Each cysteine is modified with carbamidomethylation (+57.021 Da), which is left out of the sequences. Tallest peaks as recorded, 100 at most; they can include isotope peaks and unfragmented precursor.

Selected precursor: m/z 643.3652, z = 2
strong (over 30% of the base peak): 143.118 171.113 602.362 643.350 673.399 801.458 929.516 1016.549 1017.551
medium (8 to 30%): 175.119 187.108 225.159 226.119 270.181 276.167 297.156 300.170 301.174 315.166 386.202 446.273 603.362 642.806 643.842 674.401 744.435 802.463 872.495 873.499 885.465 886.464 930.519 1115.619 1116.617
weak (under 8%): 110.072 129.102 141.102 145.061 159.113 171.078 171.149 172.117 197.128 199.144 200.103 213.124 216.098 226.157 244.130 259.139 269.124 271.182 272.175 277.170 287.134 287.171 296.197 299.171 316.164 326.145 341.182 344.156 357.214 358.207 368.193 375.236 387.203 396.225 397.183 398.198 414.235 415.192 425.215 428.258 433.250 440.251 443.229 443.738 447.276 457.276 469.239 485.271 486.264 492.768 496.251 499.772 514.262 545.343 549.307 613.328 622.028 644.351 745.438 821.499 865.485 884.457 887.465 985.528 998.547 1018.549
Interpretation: AVVSGAGAAGVAVTR
Chance of being right: 99%
Elemental formula: C54H96N18O18
Calculated monoisotopic mass: 1284.7150 Da
Mass error: +0.7 ppm
Share of listed intensity explained: 75%
Bonds covered: 13 of 14
From protein: Malate dehydrogenase (NAD-dependent malic enzyme, NAD-ME) (FRAAL5985, Q0RD63)
Position in protein: 209-223
Organism: Frankia alni
Neutral mass: 1284.716 Da
Stretches of unproven order: A1-V2
Identified fragments:
- a2+, 143.12
- int. SG, 145.06
- int. VS-CO, 159.11
- b2+, 171.11
- int. VV-CO, 171.15
- b2+ isotope, 172.12
- y1+, 175.12
- int. VS, 187.11
- int. VV, 199.14
- int. AGA, 200.10
- int. SGA, 216.10
- int. VSG-H2O, 226.12
- int. VSG, 244.13
- y2-NH3+, 259.14
- b3+, 270.18
- b3+ isotope, 271.18
- y2+, 276.17
- y2+ isotope, 277.17
- int. AAGV, 299.17
- int. VSGA, 315.17
- b4+, 357.21
- y3-NH3+, 358.21
- y3+, 375.24
- b5-H2O+, 396.23
- b5+, 414.24
- y4-H2O+, 428.26
- y4+, 446.27
- y4+ isotope, 447.28
- a6+, 457.28
- b6+, 485.27
- y12-H2O++, 499.77
- y5+, 545.34
- y13-H2O++, 549.31
- y6+, 602.36
- y6+ isotope, 603.36
- b8+, 613.33
- y7+, 673.40
- y7+ isotope, 674.40
- y8+, 744.44
- y8+ isotope, 745.44
- y9+, 801.46
- y9+ isotope, 802.46
- y10+, 872.50
- y10+ isotope, 873.50
- y11+, 929.52
- y11+ isotope, 930.52
- y12-H2O+, 998.55
- y12+, 1016.55
- y12+ isotope, 1017.55
- y12+ 2nd isotope, 1018.55
- y13+, 1115.62
- y13+ isotope, 1116.62

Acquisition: The sample is from Frankia alni ACN14a. Sample details: strain: ACN14a. Protease used: trypsin. Instrument for these spectra: Q Exactive.